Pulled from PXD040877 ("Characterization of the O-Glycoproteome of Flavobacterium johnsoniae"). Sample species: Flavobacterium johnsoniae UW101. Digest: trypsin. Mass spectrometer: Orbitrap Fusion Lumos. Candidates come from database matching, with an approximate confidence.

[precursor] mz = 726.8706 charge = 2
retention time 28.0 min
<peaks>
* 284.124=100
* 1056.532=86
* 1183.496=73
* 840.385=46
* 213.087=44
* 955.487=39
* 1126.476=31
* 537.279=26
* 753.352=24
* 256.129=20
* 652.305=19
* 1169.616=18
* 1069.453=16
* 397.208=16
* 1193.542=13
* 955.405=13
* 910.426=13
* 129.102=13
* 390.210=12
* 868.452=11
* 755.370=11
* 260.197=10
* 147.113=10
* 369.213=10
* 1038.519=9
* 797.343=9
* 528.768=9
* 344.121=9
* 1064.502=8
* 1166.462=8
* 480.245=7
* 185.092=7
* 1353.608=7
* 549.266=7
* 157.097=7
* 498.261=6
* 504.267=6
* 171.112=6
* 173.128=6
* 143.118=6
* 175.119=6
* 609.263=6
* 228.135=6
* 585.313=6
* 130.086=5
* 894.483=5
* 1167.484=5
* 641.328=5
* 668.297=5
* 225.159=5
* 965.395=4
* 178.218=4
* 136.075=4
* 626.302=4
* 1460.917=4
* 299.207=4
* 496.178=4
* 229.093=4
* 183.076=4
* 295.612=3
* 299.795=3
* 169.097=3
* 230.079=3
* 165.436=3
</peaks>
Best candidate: (+26.02)-EGAITSLNHDEIK (0.85)
Mods: an acetaldehyde adduct on the N-terminus | Monoisotopic mass: 1451.7256 Da | Explained intensity: 53% | Bonds covered: 11 of 12 | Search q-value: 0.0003 | Source protein: Hypothetical lipoprotein (Fjoh_1393, A5FK44) | Position in protein: 78-90 | Measured neutral mass: 1451.727 Da | Stretches of unproven order: E1-G2
Fragment matches: 129.102 y1-H2O, 130.086 y1-NH3, 147.113 y1, 185.092 a2, 213.087 b2, 228.135 int(LN), 256.129 a3, 260.197 y2, 284.124 b3, 369.213 a4, 397.208 b4, 480.245 b5-H2O, 496.178 int(NHDE), 498.261 b5, 504.267 y4, 528.768 y9^2, 585.313 y10^2, 641.328 y5, 755.370 y6, 868.452 y7, 955.487 y8, 1038.519 y9-H2O, 1056.532 y9, 1064.502 b10, 1169.616 y10, 1193.542 b11